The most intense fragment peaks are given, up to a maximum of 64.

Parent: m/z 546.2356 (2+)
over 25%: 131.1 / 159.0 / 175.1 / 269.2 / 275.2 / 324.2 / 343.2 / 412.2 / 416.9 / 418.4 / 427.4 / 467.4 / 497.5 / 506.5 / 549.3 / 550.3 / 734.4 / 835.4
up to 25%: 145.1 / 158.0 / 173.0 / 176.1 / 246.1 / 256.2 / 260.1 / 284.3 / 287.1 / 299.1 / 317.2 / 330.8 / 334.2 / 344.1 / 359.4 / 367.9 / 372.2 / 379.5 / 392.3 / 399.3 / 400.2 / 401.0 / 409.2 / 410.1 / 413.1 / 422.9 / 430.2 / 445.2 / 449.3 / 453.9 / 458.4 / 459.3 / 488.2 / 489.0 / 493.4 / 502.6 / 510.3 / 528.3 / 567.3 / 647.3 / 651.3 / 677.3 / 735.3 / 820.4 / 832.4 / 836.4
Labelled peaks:
y1 +R: 175.1
y2 +A: 246.1
y3 +P: 343.2
y4 +S[Phospho]: 510.3
y5 +H: 647.3
y5^2: 324.2
y7 +GQ: 832.4
y7^2: 416.9
y8^2 +T: 467.4
b2 +SA: 159.0
b3 +T: 260.1
b4 +G: 317.2
b5 +Q: 445.2
y4-98: 412.2
y5-98: 549.3
y6-98: 677.3
y7-98: 734.4
y8-98: 835.4
y8-98^2: 418.4
b4-18: 299.1
b7-98: 651.3
a2: 131.1
parent-98^2: 497.5
y4-98 13C: 413.1
y5-98 13C: 550.3
y7-98 13C: 735.3
y8-98 13C: 836.4
Match: SATGQHS[Phospho]PAR, probability 0.99
Formula: C40H67N16O18P | Precursor mass error: +0.9 ppm | Bond coverage: 8 of 9 | Source protein: Coiled-coil domain-containing protein 92 (Ccdc92, Q8VDN4) | Residues: 255-264 | Protein's organism: Mus musculus | Neutral mass: 1090.457 Da

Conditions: The material is from Mus musculus. Acquired on Orbitrap Fusion Lumos. Fragment masses are of low resolution, good to about 0.5 m/z.